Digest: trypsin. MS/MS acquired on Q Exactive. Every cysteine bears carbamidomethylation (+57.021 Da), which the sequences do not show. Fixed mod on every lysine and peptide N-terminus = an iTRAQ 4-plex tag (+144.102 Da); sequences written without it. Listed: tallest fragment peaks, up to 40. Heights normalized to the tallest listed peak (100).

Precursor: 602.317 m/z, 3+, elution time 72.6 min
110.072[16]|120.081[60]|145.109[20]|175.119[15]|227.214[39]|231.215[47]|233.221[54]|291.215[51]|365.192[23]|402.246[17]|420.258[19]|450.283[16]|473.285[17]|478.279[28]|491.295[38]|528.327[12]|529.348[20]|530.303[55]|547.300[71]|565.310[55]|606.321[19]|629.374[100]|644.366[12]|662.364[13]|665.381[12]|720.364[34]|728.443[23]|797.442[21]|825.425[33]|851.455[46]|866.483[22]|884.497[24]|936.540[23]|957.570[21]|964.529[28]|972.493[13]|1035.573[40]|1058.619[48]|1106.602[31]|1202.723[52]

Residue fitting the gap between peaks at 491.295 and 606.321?
The spacing of 115.026 matches aspartate (D), whose residue mass is 115.027.

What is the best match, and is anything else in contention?
GYLSPYFINDAEK
Estimated confidence: 0.99

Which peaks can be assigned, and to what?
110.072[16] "unassigned"|120.081[60] "imm(F)"|145.109[20] "tag ion"|175.119[15] "unassigned"|227.214[39] "unassigned"|231.215[47] "unassigned"|233.221[54] "unassigned"|291.215[51] "y1"|365.192[23] "b2"|402.246[17] "y2-H2O"|420.258[19] "y2"|450.283[16] "a3"|473.285[17] "y3-H2O"|478.279[28] "b3"|491.295[38] "y3"|528.327[12] "unassigned"|529.348[20] "unassigned"|530.303[55] "unassigned"|547.300[71] "b4-H2O"|565.310[55] "b4"|606.321[19] "y4"|629.374[100] "unassigned"|644.366[12] "unassigned"|662.364[13] "b5"|665.381[12] "unassigned"|720.364[34] "y5"|728.443[23] "unassigned"|797.442[21] "unassigned"|825.425[33] "b6"|851.455[46] "unassigned"|866.483[22] "unassigned"|884.497[24] "unassigned"|936.540[23] "unassigned"|957.570[21] "unassigned"|964.529[28] "unassigned"|972.493[13] "b7"|1035.573[40] "unassigned"|1058.619[48] "unassigned"|1106.602[31] "unassigned"|1202.723[52] "unassigned"